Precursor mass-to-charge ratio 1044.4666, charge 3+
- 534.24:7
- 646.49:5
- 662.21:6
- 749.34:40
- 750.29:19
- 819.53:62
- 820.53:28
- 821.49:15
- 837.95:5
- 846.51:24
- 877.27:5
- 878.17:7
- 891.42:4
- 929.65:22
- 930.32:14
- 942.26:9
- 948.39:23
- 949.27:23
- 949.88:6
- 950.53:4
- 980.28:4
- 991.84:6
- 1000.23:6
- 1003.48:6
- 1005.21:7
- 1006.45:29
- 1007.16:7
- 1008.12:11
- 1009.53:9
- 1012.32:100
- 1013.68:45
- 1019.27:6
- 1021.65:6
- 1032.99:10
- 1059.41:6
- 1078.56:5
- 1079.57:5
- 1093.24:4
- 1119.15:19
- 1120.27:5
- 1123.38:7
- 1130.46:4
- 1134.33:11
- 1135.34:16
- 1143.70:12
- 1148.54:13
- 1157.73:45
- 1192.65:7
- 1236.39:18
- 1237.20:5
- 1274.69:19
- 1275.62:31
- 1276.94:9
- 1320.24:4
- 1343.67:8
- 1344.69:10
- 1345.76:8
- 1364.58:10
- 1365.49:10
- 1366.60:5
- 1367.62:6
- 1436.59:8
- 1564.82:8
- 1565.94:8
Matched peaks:
534.24  y4
662.21  y5
749.34  y6
750.29  y6 M+1
819.53  b5
877.27  y7
929.65  y16 2+
930.32  y8-H2O or y17-H3PO4 2+
948.39  y8
950.53  b16-H3PO4 2+
1003.48  b7
1119.15  b19-H2O 2+
1134.33  y10
1274.69  b10
1343.67  b11-H3PO4
1364.58  y12
1365.49  b24-H3PO4 2+
Potential peptides:
* (tmt)-ALYLEPSDGVS(ph)PTQETGEAQSQDDER (65%)
* (tmt)-ALYLEPSDGVSPT(ph)QETGEAQSQDDER (20%)
Positional isomers that this scan does not fully resolve.
Protein: Myotubularin-related protein 5 (Sbf1, Q6ZPE2) | Position in protein: 696-721 | Organism: Mus musculus

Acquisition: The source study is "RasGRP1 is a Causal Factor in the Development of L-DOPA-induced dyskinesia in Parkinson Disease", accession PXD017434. Biological source: Mus musculus. The study asks how striatal RasGRP1 contributes to L-DOPA-induced dyskinesia in a 6-hydroxydopamine lesioned mouse model of Parkinson disease. Striatum from wild type and RasGRP1 knockout mice treated with L-DOPA was analysed by TMT-labelled phosphoproteomics, with both genotypes multiplexed in each plex. Recorded for this sample: material: striatum; treatment: L-DOPA; extract: phosphopeptide enrichment (Fe-NTA). The protein sample was treated with trypsin for digestion. Mass spectrometer Orbitrap Fusion, fragmentation CID. Fragment masses are of low resolution, good to about 0.5 m/z.